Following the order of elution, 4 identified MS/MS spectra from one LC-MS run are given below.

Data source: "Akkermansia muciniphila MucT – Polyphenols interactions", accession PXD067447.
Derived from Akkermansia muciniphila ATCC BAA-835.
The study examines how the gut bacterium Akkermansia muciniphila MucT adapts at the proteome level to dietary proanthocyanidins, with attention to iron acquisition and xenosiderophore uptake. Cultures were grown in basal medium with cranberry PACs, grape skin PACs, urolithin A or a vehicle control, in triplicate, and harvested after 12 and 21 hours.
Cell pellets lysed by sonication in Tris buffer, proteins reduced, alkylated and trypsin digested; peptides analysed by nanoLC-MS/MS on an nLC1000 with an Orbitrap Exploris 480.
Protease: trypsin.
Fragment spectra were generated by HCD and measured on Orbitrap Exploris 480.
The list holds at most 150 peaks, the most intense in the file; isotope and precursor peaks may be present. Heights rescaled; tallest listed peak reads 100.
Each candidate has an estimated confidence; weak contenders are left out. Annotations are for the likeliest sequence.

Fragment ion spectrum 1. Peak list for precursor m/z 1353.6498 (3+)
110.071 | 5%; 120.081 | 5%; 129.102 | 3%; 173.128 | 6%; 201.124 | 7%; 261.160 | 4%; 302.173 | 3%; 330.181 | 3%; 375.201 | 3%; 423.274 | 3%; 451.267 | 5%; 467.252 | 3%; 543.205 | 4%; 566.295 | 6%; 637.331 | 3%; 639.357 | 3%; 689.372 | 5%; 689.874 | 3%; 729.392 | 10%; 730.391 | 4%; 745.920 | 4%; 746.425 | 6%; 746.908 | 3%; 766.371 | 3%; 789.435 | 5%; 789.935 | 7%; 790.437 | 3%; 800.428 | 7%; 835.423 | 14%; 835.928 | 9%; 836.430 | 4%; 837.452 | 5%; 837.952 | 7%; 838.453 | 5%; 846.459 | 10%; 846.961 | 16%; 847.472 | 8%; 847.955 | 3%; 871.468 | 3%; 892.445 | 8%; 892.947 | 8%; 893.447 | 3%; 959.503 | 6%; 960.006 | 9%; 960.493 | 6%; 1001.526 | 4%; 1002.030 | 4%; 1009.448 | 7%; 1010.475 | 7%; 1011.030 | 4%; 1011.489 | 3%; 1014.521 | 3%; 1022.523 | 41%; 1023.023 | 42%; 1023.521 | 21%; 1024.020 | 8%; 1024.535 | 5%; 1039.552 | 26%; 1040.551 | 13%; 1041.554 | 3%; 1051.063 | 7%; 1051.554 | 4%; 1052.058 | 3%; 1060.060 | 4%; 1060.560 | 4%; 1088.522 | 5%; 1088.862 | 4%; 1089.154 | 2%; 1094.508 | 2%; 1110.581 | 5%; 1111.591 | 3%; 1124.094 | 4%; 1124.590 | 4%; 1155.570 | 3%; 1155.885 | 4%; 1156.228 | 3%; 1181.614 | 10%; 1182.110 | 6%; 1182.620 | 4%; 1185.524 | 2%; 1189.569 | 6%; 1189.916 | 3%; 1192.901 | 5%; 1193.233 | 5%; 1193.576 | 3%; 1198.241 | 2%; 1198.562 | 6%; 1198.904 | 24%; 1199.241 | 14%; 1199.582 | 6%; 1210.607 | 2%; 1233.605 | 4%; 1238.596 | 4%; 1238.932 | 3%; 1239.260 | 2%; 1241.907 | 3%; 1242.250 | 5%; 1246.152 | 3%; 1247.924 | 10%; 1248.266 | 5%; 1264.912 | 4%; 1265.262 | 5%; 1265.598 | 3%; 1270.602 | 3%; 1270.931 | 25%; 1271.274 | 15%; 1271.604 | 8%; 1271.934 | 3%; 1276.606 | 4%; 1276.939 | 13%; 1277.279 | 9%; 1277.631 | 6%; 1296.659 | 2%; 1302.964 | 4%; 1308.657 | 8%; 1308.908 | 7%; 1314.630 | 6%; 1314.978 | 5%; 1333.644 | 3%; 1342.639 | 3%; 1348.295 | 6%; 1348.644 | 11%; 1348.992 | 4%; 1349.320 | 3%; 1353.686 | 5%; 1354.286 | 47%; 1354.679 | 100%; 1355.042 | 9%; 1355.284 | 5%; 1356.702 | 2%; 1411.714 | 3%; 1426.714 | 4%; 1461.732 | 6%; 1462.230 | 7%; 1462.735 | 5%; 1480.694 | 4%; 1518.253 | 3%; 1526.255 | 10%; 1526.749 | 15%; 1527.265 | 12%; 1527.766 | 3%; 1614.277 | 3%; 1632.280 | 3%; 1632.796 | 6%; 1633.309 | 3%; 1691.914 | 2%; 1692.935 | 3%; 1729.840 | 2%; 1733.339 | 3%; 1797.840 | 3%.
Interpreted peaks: 467.252 is y4, 1009.448 is y9, 201.124 is b2 +SI, 451.267 is b4 +LH, 566.295 is b5 +D, 637.331 is b6 +A, 766.371 is b7 +E, 689.372 is b12++, 745.920 is b13++ +L, 789.435 is b14++ +S, 1691.914 is b15 +N, 846.459 is b15++, 959.503 is b17++ +PE, 302.173 is y3-H2O, 837.452 is b15-H2O++, 837.952 is b15-NH3++, 1001.526 is b18-NH3++, 1051.063 is b19-NH3++, 173.128 is a2, 423.274 is a4, 110.071 is imm(H), 120.081 is imm(F), 689.874 is b12++ M+1, 746.425 is b13++ M+1, 789.935 is b14++ M+1, 790.437 is b14++ M+2, 838.453 is b15-NH3++ M+1, 846.961 is b15++ M+1, 960.006 is b17++ M+1, 1002.030 is b18-NH3++ M+1
Proposed peptide: SILHDAELRIQTLSNPETVQDKTDTDEPDSNEFSLT (probable)

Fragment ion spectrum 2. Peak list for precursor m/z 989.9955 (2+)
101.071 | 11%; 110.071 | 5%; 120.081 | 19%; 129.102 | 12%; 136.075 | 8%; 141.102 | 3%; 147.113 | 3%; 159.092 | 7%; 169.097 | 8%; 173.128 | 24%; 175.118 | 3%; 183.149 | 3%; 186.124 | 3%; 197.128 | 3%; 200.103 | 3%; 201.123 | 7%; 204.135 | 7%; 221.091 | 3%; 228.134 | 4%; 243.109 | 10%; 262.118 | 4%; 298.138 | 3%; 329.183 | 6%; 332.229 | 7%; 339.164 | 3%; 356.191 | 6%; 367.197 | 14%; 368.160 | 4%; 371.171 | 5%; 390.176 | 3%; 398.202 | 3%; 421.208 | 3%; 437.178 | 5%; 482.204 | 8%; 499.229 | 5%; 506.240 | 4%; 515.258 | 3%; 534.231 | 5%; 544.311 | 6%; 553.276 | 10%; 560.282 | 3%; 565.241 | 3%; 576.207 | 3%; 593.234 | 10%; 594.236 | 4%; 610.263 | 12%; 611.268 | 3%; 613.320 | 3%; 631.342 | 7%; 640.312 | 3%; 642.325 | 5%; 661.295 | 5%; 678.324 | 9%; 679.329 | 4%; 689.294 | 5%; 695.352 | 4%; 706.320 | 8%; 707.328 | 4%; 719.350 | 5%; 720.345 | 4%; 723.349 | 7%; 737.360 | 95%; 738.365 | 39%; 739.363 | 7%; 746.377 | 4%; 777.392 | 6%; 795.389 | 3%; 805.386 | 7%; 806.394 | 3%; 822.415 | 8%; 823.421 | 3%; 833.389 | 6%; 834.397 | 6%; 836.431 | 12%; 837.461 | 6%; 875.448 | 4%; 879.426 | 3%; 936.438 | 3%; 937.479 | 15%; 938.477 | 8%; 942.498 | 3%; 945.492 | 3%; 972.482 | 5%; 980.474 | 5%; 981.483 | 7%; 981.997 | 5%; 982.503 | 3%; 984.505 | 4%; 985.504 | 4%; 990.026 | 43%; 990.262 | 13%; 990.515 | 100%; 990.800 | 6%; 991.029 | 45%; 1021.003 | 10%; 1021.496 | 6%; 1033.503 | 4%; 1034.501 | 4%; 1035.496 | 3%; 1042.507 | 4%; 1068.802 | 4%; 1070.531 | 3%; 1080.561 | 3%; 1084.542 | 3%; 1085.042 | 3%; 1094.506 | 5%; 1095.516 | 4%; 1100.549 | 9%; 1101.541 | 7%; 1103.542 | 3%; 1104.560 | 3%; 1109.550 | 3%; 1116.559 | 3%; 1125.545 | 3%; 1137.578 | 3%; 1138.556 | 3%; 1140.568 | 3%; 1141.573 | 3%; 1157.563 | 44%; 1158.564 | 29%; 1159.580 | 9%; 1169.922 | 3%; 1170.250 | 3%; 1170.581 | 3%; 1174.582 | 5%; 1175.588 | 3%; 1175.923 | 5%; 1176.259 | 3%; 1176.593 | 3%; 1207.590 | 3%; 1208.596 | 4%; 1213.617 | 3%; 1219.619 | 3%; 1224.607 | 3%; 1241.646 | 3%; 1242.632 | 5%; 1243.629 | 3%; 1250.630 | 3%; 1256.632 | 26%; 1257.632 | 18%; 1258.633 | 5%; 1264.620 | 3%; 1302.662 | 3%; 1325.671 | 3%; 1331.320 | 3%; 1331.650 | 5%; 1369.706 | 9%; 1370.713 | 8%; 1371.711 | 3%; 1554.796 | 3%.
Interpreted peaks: 147.113 is y1 +K, 204.135 is y2 +G, 367.197 is y3 +Y, 553.276 is y4 +W, 640.312 is y5 +S, 737.360 is y6 +P, 836.431 is y7 +V, 937.479 is y8 +T, 1100.549 is y9 +Y, 1157.563 is y10 +G, 1256.632 is y11 +V, 1369.706 is y12 +L, 221.091 is b2 +YG, 368.160 is b3 +F, 482.204 is b4 +N, 610.263 is b5 +Q, 723.349 is b6 +L, 822.415 is b7 +V, 879.426 is b8 +G, 1042.507 is b9 +Y, 1242.632 is b11 +TV, 129.102 is y1-H2O, 186.124 is y2-H2O, 719.350 is y6-H2O, 720.345 is y6-NH3, 593.234 is b5-NH3, 706.320 is b6-NH3, 805.386 is b7-NH3, 1125.545 is b10-H2O, 1224.607 is b11-H2O, 695.352 is a6, 981.483 is precursor-NH3++, 173.128 is TV-CO internal, 197.128 is VP internal, 201.123 is TV internal, 243.109 is NQ internal, 262.118 is FN internal, 356.191 is NQL internal, 371.171 is PSW internal, 390.176 is FNQ internal, 421.208 is VGYT internal, 534.231 is PSWY internal, 101.071 is imm(Q), 120.081 is imm(F), 136.075 is imm(Y), 159.092 is imm(W), 594.236 is b5-NH3 M+1, 611.268 is b5 M+1, 707.328 is b6-NH3 M+1, 738.365 is y6 M+1, 739.363 is y6 M+2, 806.394 is b7-NH3 M+1, 823.421 is b7 M+1, 938.477 is y8 M+1, 1158.564 is y10 M+1, 1243.629 is b11 M+1, 1257.632 is y11 M+1, 1258.633 is y11 M+2, 1370.713 is y12 M+1, 1371.711 is y12 M+2
Proposed peptide: YGFNQLVGYTVPSWYGK (probable)

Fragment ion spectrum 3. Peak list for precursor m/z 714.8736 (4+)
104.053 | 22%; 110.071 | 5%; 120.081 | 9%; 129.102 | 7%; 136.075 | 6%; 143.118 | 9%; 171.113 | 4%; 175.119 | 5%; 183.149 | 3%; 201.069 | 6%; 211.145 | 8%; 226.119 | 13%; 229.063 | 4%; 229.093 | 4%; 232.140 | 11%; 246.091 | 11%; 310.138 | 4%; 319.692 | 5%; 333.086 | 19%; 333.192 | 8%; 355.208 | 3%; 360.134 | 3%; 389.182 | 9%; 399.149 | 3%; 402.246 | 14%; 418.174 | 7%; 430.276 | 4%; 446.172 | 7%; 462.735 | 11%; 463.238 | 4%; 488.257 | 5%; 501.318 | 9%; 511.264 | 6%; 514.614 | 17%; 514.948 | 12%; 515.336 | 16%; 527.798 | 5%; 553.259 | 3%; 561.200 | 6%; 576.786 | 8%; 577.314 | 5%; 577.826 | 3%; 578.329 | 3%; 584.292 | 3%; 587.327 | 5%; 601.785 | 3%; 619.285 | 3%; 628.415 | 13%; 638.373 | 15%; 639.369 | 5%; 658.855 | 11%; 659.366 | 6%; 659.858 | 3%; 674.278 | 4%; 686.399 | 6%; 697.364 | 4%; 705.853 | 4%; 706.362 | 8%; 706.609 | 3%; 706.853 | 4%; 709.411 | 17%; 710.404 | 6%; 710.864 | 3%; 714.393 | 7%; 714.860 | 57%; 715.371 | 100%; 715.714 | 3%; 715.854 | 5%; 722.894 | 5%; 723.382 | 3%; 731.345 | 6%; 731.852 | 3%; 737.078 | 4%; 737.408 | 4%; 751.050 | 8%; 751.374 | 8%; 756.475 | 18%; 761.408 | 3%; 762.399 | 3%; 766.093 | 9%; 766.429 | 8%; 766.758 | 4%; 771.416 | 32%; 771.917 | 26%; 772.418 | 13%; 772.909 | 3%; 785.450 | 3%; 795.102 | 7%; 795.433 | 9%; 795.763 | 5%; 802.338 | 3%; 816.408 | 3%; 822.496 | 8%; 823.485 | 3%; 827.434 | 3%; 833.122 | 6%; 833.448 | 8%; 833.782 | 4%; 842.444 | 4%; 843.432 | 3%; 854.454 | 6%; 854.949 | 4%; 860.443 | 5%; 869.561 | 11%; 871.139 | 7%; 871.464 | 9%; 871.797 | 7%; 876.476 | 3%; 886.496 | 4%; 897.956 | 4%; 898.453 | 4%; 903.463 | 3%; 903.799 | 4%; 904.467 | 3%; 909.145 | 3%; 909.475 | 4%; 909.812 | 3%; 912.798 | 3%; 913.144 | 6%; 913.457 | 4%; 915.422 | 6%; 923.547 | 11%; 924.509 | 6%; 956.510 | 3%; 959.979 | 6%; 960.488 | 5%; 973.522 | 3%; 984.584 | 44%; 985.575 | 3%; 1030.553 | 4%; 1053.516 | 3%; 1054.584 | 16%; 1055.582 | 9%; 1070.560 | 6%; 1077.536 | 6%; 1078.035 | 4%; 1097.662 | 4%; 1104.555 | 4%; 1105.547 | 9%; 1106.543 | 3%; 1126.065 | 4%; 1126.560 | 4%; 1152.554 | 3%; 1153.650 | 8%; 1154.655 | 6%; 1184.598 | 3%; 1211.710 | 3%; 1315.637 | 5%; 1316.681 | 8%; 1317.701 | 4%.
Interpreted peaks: 175.119 is y1 +R, 430.276 is y4 +AAL, 501.318 is y5 +A, 638.373 is y6 +H, 319.692 is y6++, 709.411 is y7 +A, 355.208 is y7++, 822.496 is y8 +L, 923.547 is y9 +T, 1054.584 is y10 +M, 527.798 is y10++, 1153.650 is y11 +V, 658.855 is y12++ +Y, 722.894 is y13++ +Q, 771.416 is y14++ +P, 514.614 is y14+++, 876.476 is y16++ +PI, 737.078 is y20+++, 766.093 is y21+++ +S, 795.102 is y22+++ +S, 833.122 is y23+++ +N, 871.139 is y24+++ +N, 909.145 is y25+++ +N, 246.091 is b2 +MN, 360.134 is b3 +N, 561.200 is b5 +NS, 553.259 is b10++, 601.785 is b11++ +P, 1315.637 is b12 +I, 706.853 is b13++ +P, 762.399 is y14-H2O++, 924.509 is y17-NH3++, 229.063 is b2-NH3, 389.182 is PQY internal, 104.053 is imm(M), 110.071 is imm(H), 136.075 is imm(Y), 514.948 is y14+++ M+1, 737.408 is y20+++ M+1, 766.429 is y21+++ M+1, 766.758 is y21+++ M+2, 771.917 is y14++ M+1, 772.418 is y14++ M+2, 795.433 is y22+++ M+1, 795.763 is y22+++ M+2, 909.475 is y25+++ M+1, 909.812 is y25+++ M+2, 1055.582 is y10 M+1, 1154.655 is y11 M+1
Proposed peptide: MNNNSSSTRLPIPQYVMTLAHAAALR (confident)
Apparently also in the isolation window: DCGGIDLQILGIGR (2+, m/z 715.38): 232.140 is y2, 333.086 is b4, 402.246 is y4, 446.172 is b5, 628.415 is y6, 674.278 is b7, 756.475 is y7, 802.338 is b8, 869.561 is y8, 915.422 is b9, 984.584 is y9, 1097.662 is y10, 1211.710 is y12

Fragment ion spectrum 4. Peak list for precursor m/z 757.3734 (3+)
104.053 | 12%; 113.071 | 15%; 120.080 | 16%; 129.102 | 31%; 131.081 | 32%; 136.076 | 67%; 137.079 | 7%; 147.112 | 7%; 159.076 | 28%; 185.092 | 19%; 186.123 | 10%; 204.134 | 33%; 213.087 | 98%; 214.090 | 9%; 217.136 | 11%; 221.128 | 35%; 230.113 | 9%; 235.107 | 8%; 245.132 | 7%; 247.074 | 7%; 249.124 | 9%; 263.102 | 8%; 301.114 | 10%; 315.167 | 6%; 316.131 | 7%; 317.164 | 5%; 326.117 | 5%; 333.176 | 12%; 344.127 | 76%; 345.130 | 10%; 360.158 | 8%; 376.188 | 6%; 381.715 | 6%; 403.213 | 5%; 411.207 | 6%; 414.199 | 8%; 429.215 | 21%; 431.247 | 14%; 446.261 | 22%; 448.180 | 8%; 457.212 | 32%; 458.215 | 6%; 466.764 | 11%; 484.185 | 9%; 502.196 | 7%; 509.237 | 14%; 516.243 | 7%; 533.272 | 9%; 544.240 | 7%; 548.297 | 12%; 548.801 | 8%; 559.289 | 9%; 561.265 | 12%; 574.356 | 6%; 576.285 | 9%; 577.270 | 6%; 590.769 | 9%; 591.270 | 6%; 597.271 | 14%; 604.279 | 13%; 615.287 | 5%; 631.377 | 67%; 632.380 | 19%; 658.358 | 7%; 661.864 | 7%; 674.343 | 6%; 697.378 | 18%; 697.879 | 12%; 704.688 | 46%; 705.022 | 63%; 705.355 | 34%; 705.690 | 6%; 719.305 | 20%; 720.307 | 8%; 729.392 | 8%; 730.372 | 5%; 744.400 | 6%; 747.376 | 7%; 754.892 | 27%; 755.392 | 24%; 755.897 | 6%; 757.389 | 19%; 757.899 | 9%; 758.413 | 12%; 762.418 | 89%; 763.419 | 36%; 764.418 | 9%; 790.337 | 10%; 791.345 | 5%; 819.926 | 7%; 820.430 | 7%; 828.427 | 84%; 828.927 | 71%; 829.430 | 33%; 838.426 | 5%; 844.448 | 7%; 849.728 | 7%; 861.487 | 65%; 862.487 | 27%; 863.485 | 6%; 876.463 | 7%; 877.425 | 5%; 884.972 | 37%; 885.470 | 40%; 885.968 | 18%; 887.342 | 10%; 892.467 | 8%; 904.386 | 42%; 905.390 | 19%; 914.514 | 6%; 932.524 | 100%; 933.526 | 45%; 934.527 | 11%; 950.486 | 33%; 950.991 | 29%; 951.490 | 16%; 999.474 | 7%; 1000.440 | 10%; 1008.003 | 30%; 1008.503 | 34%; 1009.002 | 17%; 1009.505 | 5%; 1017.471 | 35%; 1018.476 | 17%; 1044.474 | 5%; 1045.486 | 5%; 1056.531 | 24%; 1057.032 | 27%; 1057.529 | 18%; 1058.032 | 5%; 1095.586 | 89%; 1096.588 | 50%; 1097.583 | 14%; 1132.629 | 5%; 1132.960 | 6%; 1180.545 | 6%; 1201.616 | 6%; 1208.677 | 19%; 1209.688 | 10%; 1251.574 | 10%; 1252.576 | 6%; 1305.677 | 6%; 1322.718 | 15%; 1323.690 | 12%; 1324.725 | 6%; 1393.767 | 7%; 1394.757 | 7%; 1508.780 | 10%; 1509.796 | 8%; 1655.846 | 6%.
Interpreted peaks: 147.112 is y1 +K, 204.134 is y2 +G, 333.176 is y3 +E, 446.261 is y4 +L, 574.356 is y5 +K, 631.377 is y6 +G, 762.418 is y7 +M, 381.715 is y7++, 861.487 is y8 +V, 431.247 is y8++, 932.524 is y9 +A, 466.764 is y9++, 1095.586 is y10 +Y, 548.297 is y10++, 1208.677 is y11 +L, 1322.718 is y12 +N, 661.864 is y12++, 697.378 is y13++ +A, 1508.780 is y14 +D, 754.892 is y14++, 1655.846 is y15 +F, 828.427 is y15++, 884.972 is y16++ +L, 950.486 is y17++ +M, 1008.003 is y18++ +D, 1056.531 is y19++ +P, 704.688 is y19+++, 159.076 is b2 +GT, 502.196 is b5 +PDM, 615.287 is b6 +L, 129.102 is y1-H2O, 186.123 is y2-H2O, 315.167 is y3-H2O, 744.400 is y7-H2O, 914.514 is y9-H2O, 1305.677 is y12-NH3, 876.463 is y16-NH3++, 484.185 is b5-H2O, 597.271 is b6-H2O, 131.081 is a2, 185.092 is PD-CO internal, 213.087 is PD internal, 217.136 is ML-CO internal, 235.107 is YA internal, 245.132 is ML internal, 247.074 is DM internal, 263.102 is FD internal, 301.114 is DAN internal, 317.164 is MGK internal, 344.127 is PDM internal, 360.158 is DML internal, 376.188 is LFD internal, 414.199 is DANL internal, 448.180 is FDAN internal, 457.212 is PDML internal, 604.279 is PDMLF internal, 719.305 is PDMLFD internal, 104.053 is imm(M), 120.080 is imm(F), 136.076 is imm(Y), 137.079 is imm(Y) M+1, 214.090 is PD internal M+1, 345.130 is PDM internal M+1, 458.215 is PDML internal M+1, 548.801 is y10++ M+1, 632.380 is y6 M+1, 697.879 is y13++ M+1, 705.022 is y19+++ M+1, 705.355 is y19+++ M+2, 705.690 is y19+++ M+3, 720.307 is PDMLFD internal M+1, 755.392 is y14++ M+1, 755.897 is y14++ M+2, 763.419 is y7 M+1, 764.418 is y7 M+2, 828.927 is y15++ M+1, 829.430 is y15++ M+2, 862.487 is y8 M+1, 863.485 is y8 M+2, 885.470 is y16++ M+1, 885.968 is y16++ M+2, 933.526 is y9 M+1, 934.527 is y9 M+2, 950.991 is y17++ M+1, 951.490 is y17++ M+2, 1008.503 is y18++ M+1, 1009.002 is y18++ M+2, 1009.505 is y18++ M+3, 1057.032 is y19++ M+1, 1057.529 is y19++ M+2, 1058.032 is y19++ M+3, 1096.588 is y10 M+1, 1097.583 is y10 M+2, 1209.688 is y11 M+1, 1509.796 is y14 M+1
Proposed peptide: GTPDMLFDANLYAVMGKLEGK (probable)